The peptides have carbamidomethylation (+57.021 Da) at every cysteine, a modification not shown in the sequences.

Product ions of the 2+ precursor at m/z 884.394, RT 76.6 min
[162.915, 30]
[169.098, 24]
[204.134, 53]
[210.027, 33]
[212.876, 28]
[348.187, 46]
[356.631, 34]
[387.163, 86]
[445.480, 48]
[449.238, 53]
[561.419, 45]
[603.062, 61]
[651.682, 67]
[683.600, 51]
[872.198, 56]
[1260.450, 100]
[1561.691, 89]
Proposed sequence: RDDSFSTFFSETGSGK (good, 90%)
PTMs: none
Intensity explained: 26%
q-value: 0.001
Labelled peaks: y2+ (204.134), y4+ (348.187), b3+ (387.163), y5+ (449.238)

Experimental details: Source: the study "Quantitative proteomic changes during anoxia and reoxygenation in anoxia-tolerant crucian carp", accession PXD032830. The study asks how the proteome of the anoxia-tolerant crucian carp responds to anoxia and reoxygenation. Brain, heart and liver from fish kept in normoxia, five days of anoxia, or five days of anoxia plus one day of reoxygenation (six fish per group) were analysed by label-free proteomics. Sample details: organism: Carassius carassius. Proteolysis: trypsin. Acquisition was done on Q Exactive.